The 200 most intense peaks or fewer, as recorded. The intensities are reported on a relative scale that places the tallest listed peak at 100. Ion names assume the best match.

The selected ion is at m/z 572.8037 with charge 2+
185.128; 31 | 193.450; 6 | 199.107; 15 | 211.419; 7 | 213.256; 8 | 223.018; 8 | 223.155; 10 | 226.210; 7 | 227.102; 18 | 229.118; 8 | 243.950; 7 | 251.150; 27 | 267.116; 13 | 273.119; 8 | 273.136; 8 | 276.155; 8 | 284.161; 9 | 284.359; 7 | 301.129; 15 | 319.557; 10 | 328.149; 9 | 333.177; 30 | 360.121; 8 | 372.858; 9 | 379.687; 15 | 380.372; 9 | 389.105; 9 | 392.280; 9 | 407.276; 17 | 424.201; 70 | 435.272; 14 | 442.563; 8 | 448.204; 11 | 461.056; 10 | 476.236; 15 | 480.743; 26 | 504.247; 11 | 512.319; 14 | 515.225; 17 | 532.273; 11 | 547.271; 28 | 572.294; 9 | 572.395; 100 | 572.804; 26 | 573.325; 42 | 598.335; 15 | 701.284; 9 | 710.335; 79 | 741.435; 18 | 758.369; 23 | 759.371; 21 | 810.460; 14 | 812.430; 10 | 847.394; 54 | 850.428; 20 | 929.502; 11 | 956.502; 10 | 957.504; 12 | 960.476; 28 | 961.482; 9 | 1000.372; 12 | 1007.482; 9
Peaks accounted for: 185.128 = b2, 223.155 = internal LH-CO, 251.150 = internal LH, 273.136 = internal HY-CO, 276.155 = y2, 301.129 = internal HY, 333.177 = y3, 407.276 = a4, 424.201 = y7++, 435.272 = b4, 448.204 = y4, 480.743 = y8++, 515.225 = internal HYVD, 547.271 = y5, 572.804 = p++, 598.335 = b5, 710.335 = y6, 812.430 = b7, 847.394 = y7, 960.476 = y8, 961.482 = y8 isotope
Candidate peptides: {"ALLHYVDGEK": "confident"}
Molecular formula: C52H81N13O16 | Theoretical neutral mass: 1143.5924 Da | Mass error: +0.4 ppm | From protein: Large ribosomal subunit protein uL2 (rplB, Q8KAH5) | Precursor neutral mass: 1143.593 Da | Specificity: one end was not made by the enzyme | Stretches of unproven order: A1-L2, E9-K10

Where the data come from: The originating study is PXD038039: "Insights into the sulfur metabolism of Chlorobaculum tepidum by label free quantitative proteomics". The sample was prepared from Chlorobaculum tepidum TLS. Conditions of this sample: material: whole cell lysate; time: 20 hours post incubation. Proteins were subjected to digestion with trypsin. Fragmentation by HCD.